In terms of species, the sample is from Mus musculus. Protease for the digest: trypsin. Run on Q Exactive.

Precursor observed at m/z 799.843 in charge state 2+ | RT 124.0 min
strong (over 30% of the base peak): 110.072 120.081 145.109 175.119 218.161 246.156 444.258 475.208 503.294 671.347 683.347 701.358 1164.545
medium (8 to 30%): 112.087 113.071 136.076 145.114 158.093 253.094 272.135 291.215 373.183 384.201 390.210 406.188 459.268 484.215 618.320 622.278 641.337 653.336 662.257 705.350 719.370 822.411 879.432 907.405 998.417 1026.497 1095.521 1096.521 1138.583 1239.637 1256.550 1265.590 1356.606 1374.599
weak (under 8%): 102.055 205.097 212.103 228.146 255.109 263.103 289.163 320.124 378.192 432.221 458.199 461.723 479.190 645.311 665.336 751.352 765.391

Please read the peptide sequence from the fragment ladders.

Precursor neutral mass is 1597.671 Da (m/z 799.843, charge state 2+).

Stepping through the y ions from the C-terminus, beginning from water plus a proton (19.018):
y1 175.119: +156.101 = R
y2 289.163: +114.044 = N
y3 390.210: +101.047 = T
y4 503.294: +113.084 = L/I
y5 618.320: +115.026 = D
y6 765.391: +147.071 = F
y7 822.411: +57.020 = G
y8 879.432: +57.021 = G
y9 1026.497: +147.065 = F
Mass difference, last y ion to MH+: 572.18 = an unresolved gap

b ladder as read from the N-terminus, with a proton (1.007) as the base:
b1 246.156: +245.149 = T with the terminal +144.10
b2 406.188: +160.032 = C(+57.02)

Joining the ladders at b 406.188 and y 1026.497: 167.00 = S(+79.97)

We match the spectrum to [+144.1021]-TC[+57.0215]S[+79.9663]FGGFDLTNR, calculated mass 1597.672 Da. Note that the steps do not separate L from I.

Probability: 99%
Ion assignments: 112.087: R-NH3 immonium, 120.081: F immonium, 145.109: cleaved tag, 158.093: y1-NH3, 175.119: y1, 205.097: int FG, 218.161: a1, 246.156: b1, 263.103: int FD, 272.135: y2-NH3, 289.163: y2, 320.124: int GFD, 373.183: y3-NH3, 378.192: a2, 390.210: y3, 406.188: b2, 475.208: b3-H3PO4, 503.294: y4, 618.320: y5, 622.278: b4-H3PO4, 765.391: y6, 822.411: y7, 879.432: y8, 998.417: b8-H3PO4, 1026.497: y9, 1095.521: y10-H3PO4, 1096.521: y10-H3PO4 isotope